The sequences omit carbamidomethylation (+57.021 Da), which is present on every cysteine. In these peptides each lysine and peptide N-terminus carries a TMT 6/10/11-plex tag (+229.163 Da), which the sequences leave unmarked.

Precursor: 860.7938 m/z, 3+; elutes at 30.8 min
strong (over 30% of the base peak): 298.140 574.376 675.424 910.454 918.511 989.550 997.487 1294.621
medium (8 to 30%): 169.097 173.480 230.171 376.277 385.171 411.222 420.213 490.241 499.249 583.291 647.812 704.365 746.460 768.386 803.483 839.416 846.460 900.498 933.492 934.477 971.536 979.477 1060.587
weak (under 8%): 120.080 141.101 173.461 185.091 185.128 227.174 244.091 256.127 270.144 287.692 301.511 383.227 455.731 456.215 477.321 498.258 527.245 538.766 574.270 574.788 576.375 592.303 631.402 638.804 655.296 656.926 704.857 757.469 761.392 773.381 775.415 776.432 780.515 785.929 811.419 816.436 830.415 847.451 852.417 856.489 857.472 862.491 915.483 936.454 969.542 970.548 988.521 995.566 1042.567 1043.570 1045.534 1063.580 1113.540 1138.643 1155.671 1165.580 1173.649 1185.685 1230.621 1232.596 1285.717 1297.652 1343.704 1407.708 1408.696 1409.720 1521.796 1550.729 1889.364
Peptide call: M(+15.99)YDLAASPAEILAADGATPTK
Confidence: 0.99
Close rivals: none in contention
Mods: oxidation on M1
Precursor mass error: +1.4 ppm
Share of listed intensity explained: 75%
Backbone bonds with an ion: 17 of 20
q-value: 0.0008
Neutral mass: 2579.360 Da
Explained peaks: b7 at 997.487, y3 at 574.376, internal PAE at 298.140, y7 at 918.511, b6 at 910.454, y8 at 989.550, y4 at 675.424, b10 at 1294.621, b5 at 839.416, y6 at 803.483, y9 at 1060.587, b7-H2O at 979.477, y5 at 746.460, y1 at 376.277, internal SPAE at 385.171, b4 at 768.386, internal PA at 169.097, b7-CH4SO at 933.492, intact tag at 230.171, internal PAEI at 411.222, y8-H2O at 971.536, y7-H2O at 900.498, b6-CH4SO at 846.460, b3 at 655.296, b9 at 1165.580, b5-CH4SO at 775.415, b10-CH4SO at 1230.621, internal ASP at 256.127, internal ATP at 270.144, y9-H2O iso1 at 1043.570, internal PA-CO at 141.101, y9-H2O at 1042.567, y2 at 477.321, b11 at 1407.708, internal LA at 185.128, b11-CH4SO at 1343.704, a5 at 811.419, y3++ at 287.692, internal ADG at 244.091, internal IL at 227.174, internal SP at 185.091

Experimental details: The origin of the sample is Chlamydomonas reinhardtii. Conditions of this sample: material: extracellular vesicles from culture medium. Digestion was done with trypsin. Run on Orbitrap Fusion, fragmented with HCD.